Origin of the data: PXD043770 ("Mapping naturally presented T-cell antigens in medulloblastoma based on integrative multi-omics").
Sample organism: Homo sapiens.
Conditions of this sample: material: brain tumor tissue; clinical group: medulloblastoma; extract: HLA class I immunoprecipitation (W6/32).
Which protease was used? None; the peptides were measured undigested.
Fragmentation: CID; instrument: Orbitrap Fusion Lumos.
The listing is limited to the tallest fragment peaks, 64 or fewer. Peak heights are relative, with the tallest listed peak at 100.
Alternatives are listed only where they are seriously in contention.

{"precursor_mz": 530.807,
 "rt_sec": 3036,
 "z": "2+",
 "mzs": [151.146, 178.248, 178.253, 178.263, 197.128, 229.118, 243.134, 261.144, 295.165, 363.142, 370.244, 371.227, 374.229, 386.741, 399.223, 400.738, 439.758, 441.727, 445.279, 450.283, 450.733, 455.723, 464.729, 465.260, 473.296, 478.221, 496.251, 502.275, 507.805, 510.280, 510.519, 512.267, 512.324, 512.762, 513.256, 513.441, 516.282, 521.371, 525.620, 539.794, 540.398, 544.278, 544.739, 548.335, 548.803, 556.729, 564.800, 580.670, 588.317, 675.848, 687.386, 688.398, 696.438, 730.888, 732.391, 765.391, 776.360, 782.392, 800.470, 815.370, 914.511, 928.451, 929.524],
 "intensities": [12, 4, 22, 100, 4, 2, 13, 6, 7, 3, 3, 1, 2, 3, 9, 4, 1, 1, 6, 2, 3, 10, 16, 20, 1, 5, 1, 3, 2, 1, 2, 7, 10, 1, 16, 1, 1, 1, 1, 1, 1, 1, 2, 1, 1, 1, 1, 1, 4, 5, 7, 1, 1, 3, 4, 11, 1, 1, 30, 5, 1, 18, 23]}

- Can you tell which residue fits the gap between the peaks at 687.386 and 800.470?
  Observed 113.084, residue mass 113.084, matched to leucine or isoleucine (L/I).

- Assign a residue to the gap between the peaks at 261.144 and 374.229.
  Spacing 113.085 -> leucine or isoleucine (L/I), residue mass 113.084.

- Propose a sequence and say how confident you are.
  KLQAM(ox)VIEI
Confidence in the match: high, 99%
Not ruled out: none

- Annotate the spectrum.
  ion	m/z
y2	261.144
y3	374.229
y4	473.296
b3	370.244
b5	588.317
b6	687.386
b7	800.470
b7^2	400.738
b8^2	465.260
y2-H2O	243.134
Probably mixed in: GLIDHQTYL, 2+, precursor 530.28. Ions: y2 295.165, b4 399.223, b7 765.391, y6 776.360, b8 928.451